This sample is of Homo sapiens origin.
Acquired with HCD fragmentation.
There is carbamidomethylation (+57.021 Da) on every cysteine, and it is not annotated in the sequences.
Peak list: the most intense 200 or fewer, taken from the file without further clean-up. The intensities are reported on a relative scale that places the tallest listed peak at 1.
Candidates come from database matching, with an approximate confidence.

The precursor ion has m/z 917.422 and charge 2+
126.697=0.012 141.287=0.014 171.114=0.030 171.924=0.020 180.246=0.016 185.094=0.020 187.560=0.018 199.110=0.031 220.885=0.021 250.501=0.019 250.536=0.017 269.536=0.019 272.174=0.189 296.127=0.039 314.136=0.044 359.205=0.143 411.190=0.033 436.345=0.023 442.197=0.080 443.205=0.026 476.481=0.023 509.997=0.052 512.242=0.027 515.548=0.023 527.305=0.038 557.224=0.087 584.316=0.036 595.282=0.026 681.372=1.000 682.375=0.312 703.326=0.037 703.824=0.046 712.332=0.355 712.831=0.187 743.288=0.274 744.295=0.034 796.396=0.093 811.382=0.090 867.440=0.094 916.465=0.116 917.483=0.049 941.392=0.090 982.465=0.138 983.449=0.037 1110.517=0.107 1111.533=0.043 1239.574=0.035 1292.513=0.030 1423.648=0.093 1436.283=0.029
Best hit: [-17.0265]-QTPTPSEQDADPGPASPR - 0.98
Theoretical neutral mass: 1832.8177 Da | Explained intensity: 77% | From protein: Zinc finger and SCAN domain-containing protein 1 (ZSCAN1, Q8NBB4) | Residues: 15-32 | Stretches of unproven order: Q1-T2, P3-T4, P5-S6, P14-A15, P17-R18
What each peak is: y2 272.174 | y3 359.205 | y5 527.305 | y6 584.316 | y7 681.372 | y8 796.396 | y9 867.440 | y10 982.465 | y11 1110.517 | y12 1239.574 | y14 1423.648 | y14 2+ 712.332 | y16 2+ 811.382 | b4 411.190 | b6 595.282 | y14-H2O 2+ 703.326 | y14-NH3 2+ 703.824 | a2 185.094 | internal TP-CO 171.114 | internal TP 199.110 | internal PSE-H2O 296.127 | internal PSE 314.136 | internal PSEQ 442.197 | internal PTPSE 512.242 | internal PSEQD 557.224 | y7 M+1 682.375 | y14 2+ M+1 712.831